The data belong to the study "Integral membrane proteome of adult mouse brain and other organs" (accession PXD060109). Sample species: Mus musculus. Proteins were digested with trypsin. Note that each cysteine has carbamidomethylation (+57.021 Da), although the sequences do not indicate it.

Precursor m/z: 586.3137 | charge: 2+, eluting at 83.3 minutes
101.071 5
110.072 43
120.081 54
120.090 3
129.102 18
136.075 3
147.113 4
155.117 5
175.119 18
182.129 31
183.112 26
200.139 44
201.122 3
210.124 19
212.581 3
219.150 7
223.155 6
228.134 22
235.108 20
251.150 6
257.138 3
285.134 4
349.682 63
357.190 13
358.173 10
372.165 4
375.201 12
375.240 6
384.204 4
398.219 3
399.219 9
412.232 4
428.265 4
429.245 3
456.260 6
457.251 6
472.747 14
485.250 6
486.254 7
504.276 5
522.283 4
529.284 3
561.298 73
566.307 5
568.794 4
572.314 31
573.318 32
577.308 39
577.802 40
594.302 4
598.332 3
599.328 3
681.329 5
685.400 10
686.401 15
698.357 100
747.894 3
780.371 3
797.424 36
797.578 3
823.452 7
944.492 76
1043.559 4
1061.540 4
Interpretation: QVFVHGESLR
Est. probability: 0.99
Formula: C52H82N16O15
Explained intensity: 73%
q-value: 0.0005
Precursor neutral mass: 1170.613 Da
Specificity: one end was not made by the enzyme
Fragment matches:
a1	101.071
imm H	110.072
imm F	120.081
y1	175.119
internal SL-H2O	183.112
a2	200.139
internal SL	201.122
b2-H2O	210.124
b2	228.134
y6++	349.682
b3-H2O	357.190
b3-NH3	358.173
b3	375.201
internal FVH	384.204
y7++	399.219
b4-H2O	456.260
y8++	472.747
y4	504.276
y9++	522.283
y5	561.298
p-H2O++	577.308
p-NH3++	577.802
b5-NH3	594.302
y6-NH3	681.329
y6	698.357
b7-NH3	780.371
y7	797.424
y8	944.492
y9	1043.559